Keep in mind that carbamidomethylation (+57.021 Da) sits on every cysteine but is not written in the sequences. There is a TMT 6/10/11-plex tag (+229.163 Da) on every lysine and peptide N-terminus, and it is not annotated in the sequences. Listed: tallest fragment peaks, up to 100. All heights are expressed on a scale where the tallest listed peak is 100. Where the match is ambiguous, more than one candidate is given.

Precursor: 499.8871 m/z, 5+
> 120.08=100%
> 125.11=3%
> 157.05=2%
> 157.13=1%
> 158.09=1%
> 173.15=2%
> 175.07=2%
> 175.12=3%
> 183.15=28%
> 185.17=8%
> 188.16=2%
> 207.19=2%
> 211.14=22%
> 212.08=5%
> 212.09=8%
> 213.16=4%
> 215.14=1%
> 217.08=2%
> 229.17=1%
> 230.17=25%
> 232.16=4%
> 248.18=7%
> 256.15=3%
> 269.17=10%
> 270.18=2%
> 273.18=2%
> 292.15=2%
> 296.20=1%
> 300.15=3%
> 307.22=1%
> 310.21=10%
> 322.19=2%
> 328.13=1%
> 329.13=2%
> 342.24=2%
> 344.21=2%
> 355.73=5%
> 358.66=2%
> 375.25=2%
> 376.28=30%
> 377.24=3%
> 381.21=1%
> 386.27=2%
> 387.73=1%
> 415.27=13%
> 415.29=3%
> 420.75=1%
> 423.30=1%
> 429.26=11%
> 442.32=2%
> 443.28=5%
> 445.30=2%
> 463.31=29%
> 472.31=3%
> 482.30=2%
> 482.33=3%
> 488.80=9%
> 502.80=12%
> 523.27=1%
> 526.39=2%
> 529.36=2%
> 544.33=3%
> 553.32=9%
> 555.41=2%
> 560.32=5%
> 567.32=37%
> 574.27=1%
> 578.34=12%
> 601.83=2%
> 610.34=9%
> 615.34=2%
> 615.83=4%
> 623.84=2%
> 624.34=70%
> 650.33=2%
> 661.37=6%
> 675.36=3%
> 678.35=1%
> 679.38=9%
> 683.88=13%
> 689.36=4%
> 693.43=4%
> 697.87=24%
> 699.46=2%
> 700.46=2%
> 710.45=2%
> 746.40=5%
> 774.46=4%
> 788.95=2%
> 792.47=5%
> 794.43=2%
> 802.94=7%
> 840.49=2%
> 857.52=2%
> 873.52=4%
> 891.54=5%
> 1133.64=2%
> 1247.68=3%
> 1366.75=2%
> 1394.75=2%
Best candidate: RLPNFFENFPIVLTDSK - near certain, 99%
PTMs: only the fixed ones; Monoisotopic mass: 2494.3990 Da; Precursor mass error: +0.1 ppm; Cleavages seen: 14 of 16; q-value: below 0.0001; Protein: Photosystem II CP47 reaction center protein (psbB, P31094); Location: 358-374; Residues the ladder does not order: L2-N4
Ions assigned: y1 376.28, y2 463.31, y2^2+ 232.16, y3 578.34, y4 679.38, y5 792.47, y6 891.54, b1 386.27, b4 710.45, b4^2+ 355.73, b5 857.52, b5^2+ 429.26, b6^2+ 502.80, b7 1133.64, b7^2+ 567.32, b8 1247.68, b8^2+ 624.34, b9 1394.75, b9^2+ 697.87, b10^2+ 746.40, b11^2+ 802.94, y2-H2O 445.30, y3-H2O 560.32, y4-H2O 661.37, y5-H2O 774.46, y5-H2O^2+ 387.73, y6-H2O 873.52, b2-NH3 482.33, b4-NH3 693.43, b5-NH3 840.49, b5-NH3^2+ 420.75, b8-H2O^2+ 615.34, b8-NH3^2+ 615.83, b9-NH3^2+ 689.36, b11-NH3^2+ 794.43, a9 1366.75, internal-LP-CO 183.15, internal-IV-CO 185.17, internal-LP 211.14, internal-IV 213.16, internal-LT 215.14, internal-TD 217.08, internal-PIV 310.21, internal-PIVL 423.30, immonium F 120.08, intact tag 230.17

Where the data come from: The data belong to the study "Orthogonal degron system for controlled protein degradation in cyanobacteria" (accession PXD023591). The biological material was derived from Synechococcus elongatus PCC 7942 = FACHB-805. Experimental condition: strain: PCC 7942; method: TMT labelling, nanoLC-MS/MS Q Exactive HF-X, HCD DDA; mixed conditions: uninduced, 2 h induced, 4 h induced degron system (3 replicates each). The enzyme used for digestion was trypsin.